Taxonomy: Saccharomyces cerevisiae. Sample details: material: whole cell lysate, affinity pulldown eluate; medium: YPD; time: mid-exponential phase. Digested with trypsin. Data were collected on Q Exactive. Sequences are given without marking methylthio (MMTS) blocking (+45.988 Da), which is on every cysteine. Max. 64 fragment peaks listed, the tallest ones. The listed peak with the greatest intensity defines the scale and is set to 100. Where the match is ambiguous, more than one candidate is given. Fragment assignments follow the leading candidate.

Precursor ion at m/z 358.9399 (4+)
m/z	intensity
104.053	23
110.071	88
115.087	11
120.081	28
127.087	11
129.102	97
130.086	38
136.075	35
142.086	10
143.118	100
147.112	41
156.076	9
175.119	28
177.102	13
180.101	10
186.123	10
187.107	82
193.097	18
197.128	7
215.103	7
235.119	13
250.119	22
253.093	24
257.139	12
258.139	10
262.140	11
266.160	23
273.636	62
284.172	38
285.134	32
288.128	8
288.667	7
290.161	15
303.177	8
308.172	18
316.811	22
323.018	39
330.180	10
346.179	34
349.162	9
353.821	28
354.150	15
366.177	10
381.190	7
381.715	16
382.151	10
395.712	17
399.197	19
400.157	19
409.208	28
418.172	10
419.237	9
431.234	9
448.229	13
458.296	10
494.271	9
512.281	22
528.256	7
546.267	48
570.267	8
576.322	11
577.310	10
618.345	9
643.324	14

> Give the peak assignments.
147.112 = y1 +K, 284.172 = y2 +H, 399.197 = y3 +D, 512.281 = y4 +I, 643.324 = y5 +M, 330.180 = y11^4+, 215.103 = b2 +DV, 577.310 = b5 +KPH, 346.179 = b6^2+ +N, 395.712 = b7^2+ +V, 129.102 = y1-18, 130.086 = y1-17, 266.160 = y2-18, 381.190 = y3-18, 494.271 = y4-18, 187.107 = a2, 349.162 = internal-PHN, 366.177 = internal-IDH, 448.229 = internal-PHNV, 104.053 = imm. M, 110.071 = imm. H

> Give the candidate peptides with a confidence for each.
DVKPHNVMIDHK
ID confidence: confident, 99%
Alternatives: n/a